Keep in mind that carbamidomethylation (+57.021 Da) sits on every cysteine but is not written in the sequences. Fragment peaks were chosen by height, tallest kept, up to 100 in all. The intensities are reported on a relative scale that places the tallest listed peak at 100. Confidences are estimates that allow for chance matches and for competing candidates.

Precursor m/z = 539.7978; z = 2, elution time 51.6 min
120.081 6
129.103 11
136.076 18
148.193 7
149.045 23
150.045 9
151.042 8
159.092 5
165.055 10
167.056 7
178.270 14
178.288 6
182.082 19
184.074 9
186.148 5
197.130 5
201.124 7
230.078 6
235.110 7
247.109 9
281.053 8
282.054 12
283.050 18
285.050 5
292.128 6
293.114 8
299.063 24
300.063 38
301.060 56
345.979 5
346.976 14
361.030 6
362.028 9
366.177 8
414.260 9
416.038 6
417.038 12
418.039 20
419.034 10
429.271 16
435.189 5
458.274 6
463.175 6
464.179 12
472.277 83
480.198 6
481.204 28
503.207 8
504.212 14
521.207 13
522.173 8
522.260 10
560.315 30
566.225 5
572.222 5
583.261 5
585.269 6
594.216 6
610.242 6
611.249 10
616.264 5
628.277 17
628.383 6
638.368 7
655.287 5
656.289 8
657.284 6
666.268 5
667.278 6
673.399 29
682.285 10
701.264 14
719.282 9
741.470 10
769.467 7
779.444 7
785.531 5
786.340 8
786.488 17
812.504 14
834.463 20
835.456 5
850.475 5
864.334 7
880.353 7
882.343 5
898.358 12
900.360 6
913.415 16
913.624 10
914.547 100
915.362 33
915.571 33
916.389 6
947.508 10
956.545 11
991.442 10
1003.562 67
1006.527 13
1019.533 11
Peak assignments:
y1: 182.082
y6: 779.444
y7: 850.475
z7: 834.463
b7: 769.467
c5: 560.315
c6: 673.399
c7: 786.488
c8: 914.547
y2-H2O: 292.128
y2-NH3: 293.114
b6-H2O: 638.368
c4-H: 472.277
a2: 201.124
imm(Y): 136.076
Best match: EVARSLLQY (99%)
PTMs: none
Molecular formula: C48H79N13O15
Precursor mass error: -0.8 ppm
Matched intensity: 27%
Cleavages seen: 6 of 8
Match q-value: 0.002
Protein match: Ankyrin-1 (ANK1, P16157)
Location: 616-624
Precursor neutral mass: 1077.581 Da
Order not fixed by the main ion series: E1-V2, R4-S5

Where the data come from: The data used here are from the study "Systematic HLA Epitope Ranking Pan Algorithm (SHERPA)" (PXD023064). Species of origin: Homo sapiens. Data were acquired on peptides that had not been treated with a protease. Instrument: Orbitrap Fusion Lumos; fragmentation: EThcD.